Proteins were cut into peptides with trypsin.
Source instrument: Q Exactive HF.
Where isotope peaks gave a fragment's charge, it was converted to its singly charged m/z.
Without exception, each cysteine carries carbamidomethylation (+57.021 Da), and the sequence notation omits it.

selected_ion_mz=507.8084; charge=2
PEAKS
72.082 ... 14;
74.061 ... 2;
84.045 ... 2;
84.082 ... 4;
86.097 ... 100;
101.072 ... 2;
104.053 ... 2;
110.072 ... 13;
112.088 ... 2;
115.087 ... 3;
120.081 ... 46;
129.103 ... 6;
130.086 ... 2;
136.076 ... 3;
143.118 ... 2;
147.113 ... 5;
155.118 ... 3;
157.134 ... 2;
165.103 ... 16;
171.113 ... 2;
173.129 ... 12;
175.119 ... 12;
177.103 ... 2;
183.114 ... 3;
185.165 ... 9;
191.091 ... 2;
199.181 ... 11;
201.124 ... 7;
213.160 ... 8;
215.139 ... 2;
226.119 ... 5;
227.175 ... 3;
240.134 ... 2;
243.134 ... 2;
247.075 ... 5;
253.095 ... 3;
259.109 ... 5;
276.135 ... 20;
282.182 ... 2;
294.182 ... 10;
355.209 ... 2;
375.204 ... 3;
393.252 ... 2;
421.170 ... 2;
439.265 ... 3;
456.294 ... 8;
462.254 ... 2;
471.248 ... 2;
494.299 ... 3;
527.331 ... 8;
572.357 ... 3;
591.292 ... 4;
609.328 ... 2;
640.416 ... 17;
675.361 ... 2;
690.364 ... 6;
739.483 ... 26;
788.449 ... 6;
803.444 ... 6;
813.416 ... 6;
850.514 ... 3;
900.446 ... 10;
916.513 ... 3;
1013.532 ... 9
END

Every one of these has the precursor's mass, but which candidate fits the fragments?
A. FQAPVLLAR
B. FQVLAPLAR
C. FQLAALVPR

(B)

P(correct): 99%
Fragment ions:
- y1, 175.119
- y4, 456.294
- y5, 527.331
- y6, 640.416
- y7, 739.483
- b2, 276.135
- b3, 375.204
- y4-NH3, 439.265
- y8-NH3, 850.514
- b2-NH3, 259.109
- VL-CO internal, 185.165
- VL internal, 213.160
- LAP internal, 282.182
- Imm-V, 72.082
- Imm-Q-NH3, 84.045
- Imm-L/I, 86.097
- Imm-Q, 101.072
- Imm-R-NH3, 112.088
- Imm-F, 120.081